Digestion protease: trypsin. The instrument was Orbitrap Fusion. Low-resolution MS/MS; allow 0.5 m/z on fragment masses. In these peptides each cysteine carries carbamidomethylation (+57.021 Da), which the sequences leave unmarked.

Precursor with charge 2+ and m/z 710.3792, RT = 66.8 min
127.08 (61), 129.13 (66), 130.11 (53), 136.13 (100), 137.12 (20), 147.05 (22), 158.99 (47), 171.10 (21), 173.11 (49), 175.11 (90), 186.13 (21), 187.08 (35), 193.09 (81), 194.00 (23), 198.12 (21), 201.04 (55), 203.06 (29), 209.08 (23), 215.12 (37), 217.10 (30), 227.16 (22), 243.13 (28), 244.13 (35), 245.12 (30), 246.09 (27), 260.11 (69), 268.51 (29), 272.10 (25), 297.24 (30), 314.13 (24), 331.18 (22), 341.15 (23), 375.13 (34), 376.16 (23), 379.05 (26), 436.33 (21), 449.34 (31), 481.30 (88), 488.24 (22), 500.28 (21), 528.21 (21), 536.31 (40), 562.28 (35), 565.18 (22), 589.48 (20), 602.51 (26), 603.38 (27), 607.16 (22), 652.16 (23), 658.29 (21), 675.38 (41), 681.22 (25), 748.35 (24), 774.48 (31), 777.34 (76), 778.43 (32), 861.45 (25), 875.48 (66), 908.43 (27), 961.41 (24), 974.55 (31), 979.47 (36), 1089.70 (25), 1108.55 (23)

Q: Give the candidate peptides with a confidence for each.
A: AMGADVTVLSQSLK - very strong

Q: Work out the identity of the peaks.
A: 147.05: y1 +K, 562.28: y5, 675.38: y6 +L, 774.48: y7 +V, 875.48: y8 +T, 974.55: y9 +V, 488.24: y9^2, 1089.70: y10 +D, 203.06: b2 +AM, 331.18: b4 +GA, 129.13: y1-H2O, 243.13: y2-NH3, 658.29: y6-NH3, 314.13: b4-NH3, 175.11: a2, 260.11: b3 or y2